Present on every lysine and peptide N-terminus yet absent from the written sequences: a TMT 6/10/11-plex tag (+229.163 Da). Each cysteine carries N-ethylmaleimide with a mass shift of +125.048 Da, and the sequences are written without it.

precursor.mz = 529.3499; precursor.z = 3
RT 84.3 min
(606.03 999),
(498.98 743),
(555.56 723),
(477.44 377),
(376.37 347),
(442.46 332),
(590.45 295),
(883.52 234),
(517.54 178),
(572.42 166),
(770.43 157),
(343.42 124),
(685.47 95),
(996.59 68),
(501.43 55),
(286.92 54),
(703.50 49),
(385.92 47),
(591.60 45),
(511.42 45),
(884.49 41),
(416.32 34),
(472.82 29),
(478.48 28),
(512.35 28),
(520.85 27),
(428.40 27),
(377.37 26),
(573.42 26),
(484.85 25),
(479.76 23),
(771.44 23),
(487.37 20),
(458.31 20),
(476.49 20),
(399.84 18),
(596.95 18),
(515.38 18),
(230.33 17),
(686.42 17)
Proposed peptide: LLGEQIILTK (prob. 99%)
Modifications: only the fixed ones; Formula: C68[13C]8H134N14[15N]2O19; Monoisotopic mass: 1585.0220 Da; Share of listed intensity explained: 89%; Neutral mass: 1585.028 Da
Identified fragments:
b1: 343.42
y1: 376.37
y1 M+1: 377.37
b5++: 385.92
a2: 428.40
b6++: 442.46
y6++: 472.82
y2: 477.44
y2 M+1: 478.48
b7++: 498.98
b8++: 555.56
y3-H2O: 572.42
y3: 590.45
y3 M+1: 591.60
b9++: 606.03
y4-H2O: 685.47
y4-H2O M+1: 686.42
y4: 703.50
b5: 770.43
b5 M+1: 771.44
b6: 883.52
b6 M+1: 884.49
b7: 996.59

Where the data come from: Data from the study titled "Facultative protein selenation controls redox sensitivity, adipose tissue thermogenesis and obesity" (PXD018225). Origin (species): Mus musculus. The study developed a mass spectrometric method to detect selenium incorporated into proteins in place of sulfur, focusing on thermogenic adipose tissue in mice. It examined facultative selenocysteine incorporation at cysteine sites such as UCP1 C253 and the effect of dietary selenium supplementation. The peptides result from digestion with trypsin. The instrument in this experiment was LTQ Orbitrap Velos; ions were fragmented by CID. Expect fragment mass errors of up to 0.5 m/z.